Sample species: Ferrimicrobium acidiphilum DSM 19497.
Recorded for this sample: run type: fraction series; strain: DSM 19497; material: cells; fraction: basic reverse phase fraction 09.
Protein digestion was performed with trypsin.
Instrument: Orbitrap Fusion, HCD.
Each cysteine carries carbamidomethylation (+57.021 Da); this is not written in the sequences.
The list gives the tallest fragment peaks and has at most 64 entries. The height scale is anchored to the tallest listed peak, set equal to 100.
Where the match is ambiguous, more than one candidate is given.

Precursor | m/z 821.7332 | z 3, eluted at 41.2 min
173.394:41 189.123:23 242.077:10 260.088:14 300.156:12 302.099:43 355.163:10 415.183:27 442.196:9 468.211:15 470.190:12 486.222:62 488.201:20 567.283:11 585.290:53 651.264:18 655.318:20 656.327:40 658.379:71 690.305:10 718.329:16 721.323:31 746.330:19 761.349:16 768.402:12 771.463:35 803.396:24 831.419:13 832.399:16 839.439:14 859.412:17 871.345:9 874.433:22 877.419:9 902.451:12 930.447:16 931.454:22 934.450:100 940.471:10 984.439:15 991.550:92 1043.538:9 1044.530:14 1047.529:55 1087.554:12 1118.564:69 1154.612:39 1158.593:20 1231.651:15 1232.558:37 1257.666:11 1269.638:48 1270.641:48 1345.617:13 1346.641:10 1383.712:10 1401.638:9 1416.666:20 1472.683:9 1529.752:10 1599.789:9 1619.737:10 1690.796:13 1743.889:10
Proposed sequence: DGELAVAFANDEIAIGRPSSTCIG - 99%
PTMs: only the fixed ones; Molecular formula: C104H167N29O38S; Monoisotopic mass: 2462.1748 Da; Error: +1.2 ppm; Matched intensity: 45%; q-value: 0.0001; Protein: Uncharacterized protein (FEAC_30370, A0A0D8FPM5); Protein's organism: Ferrimicrobium acidiphilum
Peak labels:
173.394 41 none
189.123 23 y2
242.077 10 none
260.088 14 none
300.156 12 GEL internal
302.099 43 b3
355.163 10 none
415.183 27 b4
442.196 9 none
468.211 15 b5-H2O
470.190 12 none
486.222 62 b5
488.201 20 none
567.283 11 b6-H2O
585.290 53 b6
651.264 18 none
655.318 20 none
656.327 40 b7
658.379 71 none
690.305 10 none
718.329 16 none
721.323 31 y7
746.330 19 none
761.349 16 none
768.402 12 none
771.463 35 none
803.396 24 b8
831.419 13 none
832.399 16 none
839.439 14 none
859.412 17 y8-H2O
871.345 9 none
874.433 22 b9
877.419 9 y8
902.451 12 none
930.447 16 none
931.454 22 none
934.450 100 y9
940.471 10 none
984.439 15 none
991.550 92 none
1043.538 9 none
1044.530 14 none
1047.529 55 y10
1087.554 12 none
1118.564 69 y11
1154.612 39 none
1158.593 20 none
1231.651 15 y12
1232.558 37 b12
1257.666 11 none
1269.638 48 none
1270.641 48 none
1345.617 13 none
1346.641 10 none
1383.712 10 none
1401.638 9 none
1416.666 20 b14
1472.683 9 none
1529.752 10 b15
1599.789 9 none
1619.737 10 none
1690.796 13 none
1743.889 10 none